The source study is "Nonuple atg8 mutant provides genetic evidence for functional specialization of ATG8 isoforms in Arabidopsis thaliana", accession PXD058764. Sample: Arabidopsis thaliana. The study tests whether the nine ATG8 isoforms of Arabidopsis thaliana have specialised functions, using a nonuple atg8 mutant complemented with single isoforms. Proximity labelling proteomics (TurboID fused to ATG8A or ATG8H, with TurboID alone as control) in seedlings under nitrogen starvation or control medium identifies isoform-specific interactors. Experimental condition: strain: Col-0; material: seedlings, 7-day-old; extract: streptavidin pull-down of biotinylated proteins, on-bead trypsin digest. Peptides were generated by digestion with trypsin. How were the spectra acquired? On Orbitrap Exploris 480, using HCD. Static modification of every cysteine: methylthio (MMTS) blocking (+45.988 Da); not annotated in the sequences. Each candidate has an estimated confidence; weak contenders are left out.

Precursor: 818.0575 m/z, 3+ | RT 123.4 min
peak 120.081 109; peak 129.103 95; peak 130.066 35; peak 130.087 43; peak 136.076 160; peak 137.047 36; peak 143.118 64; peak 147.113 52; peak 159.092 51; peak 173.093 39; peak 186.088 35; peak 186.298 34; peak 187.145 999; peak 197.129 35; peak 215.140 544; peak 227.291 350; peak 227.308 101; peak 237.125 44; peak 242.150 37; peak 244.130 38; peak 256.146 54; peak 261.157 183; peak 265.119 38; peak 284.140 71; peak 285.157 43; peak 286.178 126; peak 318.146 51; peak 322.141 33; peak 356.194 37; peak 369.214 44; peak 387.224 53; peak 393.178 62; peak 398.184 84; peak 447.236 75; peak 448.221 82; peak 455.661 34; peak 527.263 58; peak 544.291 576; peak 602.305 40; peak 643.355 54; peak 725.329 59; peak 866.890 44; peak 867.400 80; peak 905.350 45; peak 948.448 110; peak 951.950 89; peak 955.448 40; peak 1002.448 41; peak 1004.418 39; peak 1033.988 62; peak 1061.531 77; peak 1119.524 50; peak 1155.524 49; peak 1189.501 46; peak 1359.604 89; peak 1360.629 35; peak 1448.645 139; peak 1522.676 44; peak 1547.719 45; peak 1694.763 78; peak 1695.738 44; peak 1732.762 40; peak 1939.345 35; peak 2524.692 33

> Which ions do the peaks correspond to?
y1 +K 147.113; y2 +N 261.157; y3 +W 447.236; y4 +P 544.291; y5 +V 643.355; y8 +GCV 948.448; y9 +L 1061.531; y12 +CTH 1448.645; y13 +V 1547.719; y15++ +NA 866.890; y17++ +GI 951.950; y20++ +ATY 1119.524; b2 +TL 215.140; b3 +A 286.178; b4 +T 387.224; y1-H2O 129.103; y1-NH3 130.087; y2-NH3 244.130; y4-NH3 527.263; b2-H2O 197.129; b4-H2O 369.214; a2 187.145; AT internal 173.093; NA internal 186.088; TY-CO internal 237.125; PW-CO internal 256.146; TY internal 265.119; PW internal 284.140; GIN internal 285.157; TYG internal 322.141; GINA internal 356.194; ATYG internal 393.178; PWN internal 398.184; YGIN internal 448.221; Y immonium 136.076; W immonium 159.092; y15++ 13C 867.400

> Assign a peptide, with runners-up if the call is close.
#1 TLATYGINAVCTHLGCVVPWNK (very high, 99%)

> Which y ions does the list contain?
y1, y2, y3, y4, y5, y8, y9, y12, y13, y15, y17 and y20.

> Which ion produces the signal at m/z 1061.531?
m/z 1061.531 is y9: the last 9 residues (LGCVVPWNK), charge 1+.